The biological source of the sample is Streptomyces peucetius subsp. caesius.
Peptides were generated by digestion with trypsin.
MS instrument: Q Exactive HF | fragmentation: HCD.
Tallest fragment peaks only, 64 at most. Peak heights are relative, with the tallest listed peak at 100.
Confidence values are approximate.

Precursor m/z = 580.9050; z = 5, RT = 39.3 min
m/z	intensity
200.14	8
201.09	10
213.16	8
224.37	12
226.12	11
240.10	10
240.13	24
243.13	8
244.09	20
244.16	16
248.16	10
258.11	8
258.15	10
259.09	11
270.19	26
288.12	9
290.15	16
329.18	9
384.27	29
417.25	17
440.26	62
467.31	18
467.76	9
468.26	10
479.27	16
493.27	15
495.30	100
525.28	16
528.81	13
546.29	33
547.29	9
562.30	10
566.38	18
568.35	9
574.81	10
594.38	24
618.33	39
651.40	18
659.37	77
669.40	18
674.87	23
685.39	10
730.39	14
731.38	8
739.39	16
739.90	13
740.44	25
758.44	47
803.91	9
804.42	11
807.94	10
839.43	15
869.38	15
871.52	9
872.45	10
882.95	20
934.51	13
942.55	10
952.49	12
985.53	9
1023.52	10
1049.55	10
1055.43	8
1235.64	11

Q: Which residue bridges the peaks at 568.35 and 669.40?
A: gap=101.05; residue=threonine (T); residue mass=101.05

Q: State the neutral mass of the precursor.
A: Computed: 2899.489 Da. Method: (m/z − 1.00728) × 5.

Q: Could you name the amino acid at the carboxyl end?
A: Arginine (R)

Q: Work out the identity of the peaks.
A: 440.26 (y_4+), 568.35 (y_5+ +K), 669.40 (y_6+ +T), 740.44 (y_7+ +A), 934.51 (y_9+ +GH), 467.76 (y_9++), 1049.55 (y_10+ +D), 525.28 (y_10++), 574.81 (y_11++ +V), 1235.64 (y_12+ +S), 618.33 (y_12++), 674.87 (y_13++ +I), 739.39 (y_14++ +E), 493.27 (y_14+++), 803.91 (y_15++ +E), 839.43 (y_16++ +A), 882.95 (y_17++ +S), 270.19 (b_2+ +RL), 495.30 (b_4+ +PQ), 248.16 (b_4++), 594.38 (b_5+ +V), 651.40 (b_6+ +G), 952.49 (b_9+ +EGD), 1023.52 (b_10+ +A), 730.39 (y_14-H2O++), 467.31 (a_4+), 566.38 (a_5+), 201.09 (int. AE), 226.12 (int. PQ), 243.13 (int. EI), 244.09 (int. GEG), 259.09 (int. EE), 288.12 (int. SAE)

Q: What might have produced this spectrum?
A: RLPQVGEGDALSAEEISVDGHATKPPAR [high]

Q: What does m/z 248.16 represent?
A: For m/z 248.16, the assignment is b_4++: the first 4 residues (RLPQ), charge 2+.